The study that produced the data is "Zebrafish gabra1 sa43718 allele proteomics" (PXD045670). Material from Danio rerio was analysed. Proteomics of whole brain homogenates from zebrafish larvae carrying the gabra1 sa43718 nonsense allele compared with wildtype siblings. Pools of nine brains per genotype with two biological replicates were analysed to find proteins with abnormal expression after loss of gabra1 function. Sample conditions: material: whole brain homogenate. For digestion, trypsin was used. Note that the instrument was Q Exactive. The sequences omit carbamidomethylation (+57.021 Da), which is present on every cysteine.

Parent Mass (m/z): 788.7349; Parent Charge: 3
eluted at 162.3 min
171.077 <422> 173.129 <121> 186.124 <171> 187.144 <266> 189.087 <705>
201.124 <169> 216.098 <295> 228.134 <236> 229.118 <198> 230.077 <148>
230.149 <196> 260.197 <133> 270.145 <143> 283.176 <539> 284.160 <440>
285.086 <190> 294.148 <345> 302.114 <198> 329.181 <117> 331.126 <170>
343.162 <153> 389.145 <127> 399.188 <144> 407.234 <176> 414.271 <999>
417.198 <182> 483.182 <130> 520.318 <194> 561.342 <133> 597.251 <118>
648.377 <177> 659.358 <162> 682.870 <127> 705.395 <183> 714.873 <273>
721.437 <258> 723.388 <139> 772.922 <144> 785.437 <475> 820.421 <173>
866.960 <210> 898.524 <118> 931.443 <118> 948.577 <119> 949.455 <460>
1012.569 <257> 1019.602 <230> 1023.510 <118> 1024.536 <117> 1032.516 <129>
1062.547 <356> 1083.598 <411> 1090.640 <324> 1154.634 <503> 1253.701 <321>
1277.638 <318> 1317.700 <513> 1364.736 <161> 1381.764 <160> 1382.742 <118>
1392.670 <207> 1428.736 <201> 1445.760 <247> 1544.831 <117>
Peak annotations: 294.148 y2, 407.234 y3, 520.318 y4, 648.377 y5, 785.437 y6, 898.524 y7, 1012.569 y8, 1083.598 y9, 1154.634 y10, 1317.700 y11, 659.358 y11++, 1445.760 y12, 723.388 y12++, 1544.831 y13, 772.922 y13++, 866.960 y15++, 189.087 b2, 417.198 b4, 230.149 y2-CH4SO, 721.437 y6-CH4SO, 1019.602 y9-CH4SO, 1090.640 y10-CH4SO, 1253.701 y11-CH4SO, 1381.764 y12-CH4SO, 1428.736 y12-NH3, 714.873 y12-NH3++, 1023.510 y18-NH3++, 171.077 b2-H2O, 284.160 b3-H2O, 399.188 b4-H2O, 173.129 int(TV-CO), 201.124 int(TV), 216.098 int(NT), 228.134 int(VQ), 229.118 int(LD), 230.077 int(DN), 329.181 int(TVQ), 331.126 int(DNT), 343.162 int(LDN)
Proposed sequence: STLDNTSTVQYAANIHQLLM[+15.9949]K
How sure: 99%
PTMs: oxidation on M20
Molecular formula: C101H166N28O35S
Calculated monoisotopic mass: 2363.1791 Da
Mass error: +1.6 ppm
Backbone bonds with an ion: 15 of 20
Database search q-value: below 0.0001